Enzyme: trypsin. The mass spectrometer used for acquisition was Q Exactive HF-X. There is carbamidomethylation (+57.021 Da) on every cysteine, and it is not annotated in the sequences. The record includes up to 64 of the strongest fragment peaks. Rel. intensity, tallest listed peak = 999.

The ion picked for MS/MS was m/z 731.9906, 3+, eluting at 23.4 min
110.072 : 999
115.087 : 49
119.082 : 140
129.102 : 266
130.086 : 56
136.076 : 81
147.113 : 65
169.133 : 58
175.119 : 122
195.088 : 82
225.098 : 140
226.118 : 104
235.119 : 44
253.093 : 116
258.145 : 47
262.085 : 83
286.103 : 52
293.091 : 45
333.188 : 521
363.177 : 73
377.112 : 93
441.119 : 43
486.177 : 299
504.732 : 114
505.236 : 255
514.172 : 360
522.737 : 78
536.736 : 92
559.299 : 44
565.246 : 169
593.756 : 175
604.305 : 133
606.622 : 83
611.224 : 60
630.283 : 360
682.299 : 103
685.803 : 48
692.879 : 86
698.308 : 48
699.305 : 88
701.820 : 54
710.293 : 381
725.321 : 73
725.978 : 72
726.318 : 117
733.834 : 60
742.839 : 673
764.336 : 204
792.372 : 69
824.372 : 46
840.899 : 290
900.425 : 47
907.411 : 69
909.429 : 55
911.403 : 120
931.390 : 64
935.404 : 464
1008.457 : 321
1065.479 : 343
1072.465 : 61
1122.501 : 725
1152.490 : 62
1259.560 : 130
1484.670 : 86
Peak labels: 175.119 -> y1 | 333.188 -> y3 | 505.236 -> y5 | 604.305 -> y6 | 764.336 -> y7 | 911.403 -> y8 | 1008.457 -> y9 | 504.732 -> y9(2+) | 1065.479 -> y10 | 1122.501 -> y11 | 1259.560 -> y12 | 630.283 -> y12(2+) | 1484.670 -> y14 | 742.839 -> y14(2+) | 792.372 -> y15(2+) | 840.899 -> y16(2+) | 909.429 -> y17(2+) | 606.622 -> y17(3+) | 698.308 -> y19(3+) | 262.085 -> b2 | 377.112 -> b3 | 514.172 -> b4 | 611.224 -> b5 | 710.293 -> b6 | 935.404 -> b8 | 1072.465 -> b9 | 536.736 -> b9(2+) | 565.246 -> b10(2+) | 593.756 -> b11(2+) | 931.390 -> b17(2+) | 685.803 -> y13-17(2+) | 733.834 -> y14-18(2+) | 900.425 -> y17-18(2+) | 486.177 -> a4 | 682.299 -> a6 | 907.411 -> a8 | 726.318 -> precursor-17(3+) | 195.088 -> internal HG | 225.098 -> internal DH-28 | 226.118 -> internal PQ | 235.119 -> internal HP | 253.093 -> internal DH | 363.177 -> internal PQH | 559.299 -> internal PVPQH | 110.072 -> H immonium
Match: TCDHPVPQHGGPFCVGDGTR
P(correct): 99%
Modified residues: only the fixed ones
Elemental formula: C91H136N30O30S2
Monoisotopic mass: 2192.9480 Da
Share of listed intensity explained: 86%
Backbone bonds with an ion: 16 of 19
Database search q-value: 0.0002
Precursor neutral mass: 2192.950 Da
Order not shown by the fragments: P7-Q8, G16-D17, G18-T19